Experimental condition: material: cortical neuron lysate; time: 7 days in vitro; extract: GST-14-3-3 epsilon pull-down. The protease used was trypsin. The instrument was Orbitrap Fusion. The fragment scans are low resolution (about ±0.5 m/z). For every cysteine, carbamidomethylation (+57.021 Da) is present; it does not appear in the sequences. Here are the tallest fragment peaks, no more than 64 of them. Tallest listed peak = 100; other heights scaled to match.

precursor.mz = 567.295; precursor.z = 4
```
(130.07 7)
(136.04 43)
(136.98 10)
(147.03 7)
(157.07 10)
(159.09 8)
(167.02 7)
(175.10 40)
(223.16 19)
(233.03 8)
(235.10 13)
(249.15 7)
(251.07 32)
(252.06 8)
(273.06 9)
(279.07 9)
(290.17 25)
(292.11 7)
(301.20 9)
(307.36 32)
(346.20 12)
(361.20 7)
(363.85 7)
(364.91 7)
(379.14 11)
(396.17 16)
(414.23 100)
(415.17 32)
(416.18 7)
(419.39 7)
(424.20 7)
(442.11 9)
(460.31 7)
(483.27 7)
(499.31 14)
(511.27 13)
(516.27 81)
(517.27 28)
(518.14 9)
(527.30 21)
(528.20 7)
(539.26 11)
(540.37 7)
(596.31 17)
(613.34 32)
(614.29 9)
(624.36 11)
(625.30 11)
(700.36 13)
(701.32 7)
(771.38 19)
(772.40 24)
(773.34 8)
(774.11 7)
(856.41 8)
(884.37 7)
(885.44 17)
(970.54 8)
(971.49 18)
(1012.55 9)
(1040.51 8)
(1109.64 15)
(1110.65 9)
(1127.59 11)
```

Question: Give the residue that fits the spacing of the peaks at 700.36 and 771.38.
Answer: Here the gap is 71.02, a match for alanine (A) with its residue mass of 71.04.

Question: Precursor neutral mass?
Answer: 2265.151 Da, where the mass equals 4 times (m/z − 1.00728).

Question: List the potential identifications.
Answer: LYHLPPPSVGPHSIASPPEDR
How sure: high

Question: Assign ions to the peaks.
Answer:
ion	m/z
Imm-Y	136.04
y_1-H2O	157.07
y_1	175.10
a_2	249.15
y_2-NH3	273.06
y_2	290.17
y_5++	307.36
b_6++	361.20
b_3-H2O	396.17
b_3	414.23
b_3 isotope	415.17
y_3	419.39
y_4	516.27
y_4 isotope	517.27
b_4	527.30
b_4 isotope	528.20
y_5-NH3	596.31
y_5	613.34
y_5 isotope	614.29
b_5	624.36
y_6	700.36
y_6 isotope	701.32
y_7	771.38
y_8	884.37
y_9	971.49